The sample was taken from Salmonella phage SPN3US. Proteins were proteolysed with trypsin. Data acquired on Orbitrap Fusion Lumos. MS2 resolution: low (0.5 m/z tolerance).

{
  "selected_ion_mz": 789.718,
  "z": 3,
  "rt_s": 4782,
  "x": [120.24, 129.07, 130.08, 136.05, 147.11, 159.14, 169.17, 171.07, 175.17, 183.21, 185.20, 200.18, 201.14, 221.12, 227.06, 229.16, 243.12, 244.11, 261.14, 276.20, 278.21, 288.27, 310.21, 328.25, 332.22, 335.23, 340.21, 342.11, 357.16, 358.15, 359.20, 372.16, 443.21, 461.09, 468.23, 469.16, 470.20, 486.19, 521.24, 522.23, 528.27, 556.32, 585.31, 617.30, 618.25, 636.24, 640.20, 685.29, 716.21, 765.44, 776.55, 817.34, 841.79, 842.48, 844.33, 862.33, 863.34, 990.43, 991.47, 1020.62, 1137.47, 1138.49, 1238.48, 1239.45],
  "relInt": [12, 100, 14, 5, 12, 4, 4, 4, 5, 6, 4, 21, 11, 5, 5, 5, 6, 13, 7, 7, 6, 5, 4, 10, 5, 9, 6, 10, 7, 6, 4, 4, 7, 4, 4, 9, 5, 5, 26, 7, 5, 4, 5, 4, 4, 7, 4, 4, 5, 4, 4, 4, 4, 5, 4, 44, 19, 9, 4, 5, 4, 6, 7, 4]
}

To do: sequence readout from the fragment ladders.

The precursor is at m/z 789.718, its charge is 3+, and its neutral mass is 2366.132 Da.

Stepping through the y ions from the C-terminus, beginning from water plus a proton (19.018):
y1 147.11: +128.09 = K/Q
y2 278.21: +131.10 = M
y3 335.23: +57.02 = G
y4 521.24: +186.01 = W
y5 636.24: +115.00 = D
y6 765.44: +129.20 = E
y7 862.33: +96.89 = P
y8 990.43: +128.10 = K/Q
y9 1137.47: +147.04 = F
y10 1238.48: +101.01 = T
MH+ - last y ion: 1128.66 = an unresolved gap

b series, N-terminal residue first, counted from a proton (1.007):
b2 200.18: +199.17 = a gap that may be A + K/Q (this step gives no order)
b3 328.25: +128.07 = K/Q
b4 443.21: +114.96 = D
b5 556.32: +113.11 = L/I
b6 685.29: +128.97 = E

Across the two ladders, b 685.29 to the complement of y 1238.48: 444.38 = an unresolved gap

Reading, N- to C-terminus: {199.17}(K/Q)DLE{444.38}TF(K/Q)PEDWGM(K/Q) (unresolved stretches are given as masses). Leu and Ile weigh the same, so both are written L.

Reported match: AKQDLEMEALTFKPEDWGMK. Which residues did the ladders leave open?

Gap 199.17 -> AK (199.132)
Gap 444.38 -> MEAL (444.204)
The peptide's calculated mass is 2366.129 Da.

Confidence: 0.99
Fragment annotation: 147.11 = y1, 278.21 = y2, 335.23 = y3, 521.24 = y4, 636.24 = y5, 765.44 = y6, 862.33 = y7, 990.43 = y8, 1137.47 = y9, 1238.48 = y10, 776.55 = y13 2+, 841.79 = y14 2+, 1020.62 = y17 2+, 200.18 = b2, 328.25 = b3, 443.21 = b4, 556.32 = b5, 685.29 = b6, 129.07 = y1-H2O, 618.25 = y5-H2O, 844.33 = y7-H2O, 310.21 = b3-H2O, 528.27 = a5, 120.24 = F immonium, 159.14 = W immonium, 522.23 = y4 isotope, 863.34 = y7 isotope, 991.47 = y8 isotope, 1239.45 = y10 isotope